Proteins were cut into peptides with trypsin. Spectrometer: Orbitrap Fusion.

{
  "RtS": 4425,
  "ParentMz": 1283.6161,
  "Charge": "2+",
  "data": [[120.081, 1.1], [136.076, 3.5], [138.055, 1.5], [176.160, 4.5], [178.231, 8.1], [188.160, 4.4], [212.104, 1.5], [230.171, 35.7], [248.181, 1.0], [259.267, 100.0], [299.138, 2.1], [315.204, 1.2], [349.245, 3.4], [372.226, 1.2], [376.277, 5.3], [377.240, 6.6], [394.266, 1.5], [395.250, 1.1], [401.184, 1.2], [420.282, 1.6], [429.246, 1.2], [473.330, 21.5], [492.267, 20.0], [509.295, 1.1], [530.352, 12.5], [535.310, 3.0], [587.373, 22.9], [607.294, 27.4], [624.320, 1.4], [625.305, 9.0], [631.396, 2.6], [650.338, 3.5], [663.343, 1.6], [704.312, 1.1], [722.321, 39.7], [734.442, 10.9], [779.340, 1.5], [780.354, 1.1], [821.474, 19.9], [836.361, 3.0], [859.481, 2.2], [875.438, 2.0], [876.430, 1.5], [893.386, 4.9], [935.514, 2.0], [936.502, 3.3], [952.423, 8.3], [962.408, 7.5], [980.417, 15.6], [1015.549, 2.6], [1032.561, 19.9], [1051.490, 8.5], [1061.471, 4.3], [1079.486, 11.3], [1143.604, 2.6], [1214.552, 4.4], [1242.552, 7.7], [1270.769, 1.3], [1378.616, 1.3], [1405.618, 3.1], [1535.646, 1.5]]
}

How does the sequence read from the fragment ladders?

Since the precursor at m/z 1283.6161 has charge 2+, its neutral mass is 2565.218 Da.

Reading the y ions from the C-terminus, with water plus a proton (19.018) as the start:
y1 376.277: +357.259 = K(+229.16)
y2 473.330: +97.053 = P
y3 530.352: +57.022 = G
y4 587.373: +57.021 = G
y5 734.442: +147.069 = F
y6 821.474: +87.032 = S
y7 935.514: +114.040 = N
y8 1032.561: +97.047 = P
Gap between the last y ion and the whole peptide (MH+): 1533.66 = residues not identified by this step

The b ladder begins at 1.007 (a proton) and is read from the N-terminus:
b1 377.240: +376.233 = F with the terminal +229.16
b2 492.267: +115.027 = D
b3 607.294: +115.027 = D
b4 722.321: +115.027 = tentatively D
b5 779.340: +57.019 = G
b6 836.361: +57.021 = G
b7 893.386: +57.025 = G
b8 980.417: +87.031 = S
b9 1079.486: +99.069 = V
b10 1242.552: +163.066 = Y
b11 1405.618: +163.066 = Y

b 1405.618 plus y 1032.561 differs from the neutral mass plus two protons by 129.05 = E

Reading, N- to C-terminus: (tmt)-FDD<115.027>GGGSVYYEPNSFGGPK(tmt) (unresolved stretches are given as masses).

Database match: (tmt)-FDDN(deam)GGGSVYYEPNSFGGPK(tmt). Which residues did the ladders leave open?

The gap of 115.027 is N(deam), calculated 115.027.
Peptide mass: 2565.207 Da (calculated).

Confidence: high, 99%
Peaks accounted for: 376.28 = y(1); 473.33 = y(2); 530.35 = y(3); 587.37 = y(4); 734.44 = y(5); 821.47 = y(6); 935.51 = y(7); 1032.56 = y(8); 377.24 = b(1); 492.27 = b(2); 607.29 = b(3); 722.32 = b(4); 779.34 = b(5); 836.36 = b(6); 893.39 = b(7); 980.42 = b(8); 1079.49 = b(9); 1242.55 = b(10); 1405.62 = b(11); 1015.55 = y(8)-17; 1143.60 = y(9)-18; 704.31 = b(4)-18; 962.41 = b(8)-18; 1061.47 = b(9)-18; 349.25 = a(1); 952.42 = a(8); 1051.49 = a(9); 1214.55 = a(10); 212.10 = PN internal; 299.14 = PNS internal; 120.08 = imm F; 136.08 = imm Y; 230.17 = whole tag